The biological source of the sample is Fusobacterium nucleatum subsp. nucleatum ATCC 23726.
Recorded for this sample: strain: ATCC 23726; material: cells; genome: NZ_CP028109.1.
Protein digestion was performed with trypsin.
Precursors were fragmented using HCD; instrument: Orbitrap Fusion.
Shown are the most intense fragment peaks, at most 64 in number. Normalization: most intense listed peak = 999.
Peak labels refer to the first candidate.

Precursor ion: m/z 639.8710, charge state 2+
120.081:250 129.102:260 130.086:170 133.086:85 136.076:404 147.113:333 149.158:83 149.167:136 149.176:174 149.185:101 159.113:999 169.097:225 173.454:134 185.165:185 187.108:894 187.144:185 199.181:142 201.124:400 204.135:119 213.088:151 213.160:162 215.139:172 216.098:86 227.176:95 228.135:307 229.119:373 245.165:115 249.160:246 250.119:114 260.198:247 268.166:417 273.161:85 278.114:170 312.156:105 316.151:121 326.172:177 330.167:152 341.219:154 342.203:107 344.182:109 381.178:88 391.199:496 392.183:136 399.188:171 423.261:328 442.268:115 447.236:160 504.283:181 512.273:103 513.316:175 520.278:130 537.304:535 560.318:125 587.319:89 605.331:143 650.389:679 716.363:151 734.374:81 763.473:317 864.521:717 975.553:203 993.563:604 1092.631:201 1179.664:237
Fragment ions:
* 147.113 = y1
* 260.198 = y2
* 423.261 = y3
* 537.304 = y4
* 650.389 = y5
* 763.473 = y6
* 864.521 = y7
* 993.563 = y8
* 1092.631 = y9
* 1179.664 = y10
* 187.108 = b2
* 129.102 = y1-H2O
* 130.086 = y1-NH3
* 520.278 = y4-NH3
* 975.553 = y8-H2O
* 169.097 = b2-H2O
* 268.166 = b3-H2O
* 159.113 = a2
* 187.144 = internal-TI-CO
* 199.181 = internal-IL-CO
* 201.124 = internal-VE-CO
* 215.139 = internal-TI
* 227.176 = internal-IL
* 228.135 = internal-LN
* 229.119 = internal-VE
* 250.119 = internal-NY-CO
* 278.114 = internal-NY
* 312.156 = internal-VET-H2O
* 316.151 = internal-SVE
* 326.172 = internal-ETI-H2O
* 330.167 = internal-VET
* 341.219 = internal-ILN
* 344.182 = internal-ETI
* 391.199 = internal-LNY
* 442.268 = internal-TILN
* 504.283 = internal-ILNY
* 136.076 = Imm-Y
Call: VSVETILNYIK, probability 99%
Mods: none
Elemental formula: C59H99N13O18
Theoretical neutral mass: 1277.7231 Da
Precursor mass error: +3.4 ppm
Explained intensity: 76%
Bond coverage: 10 of 10
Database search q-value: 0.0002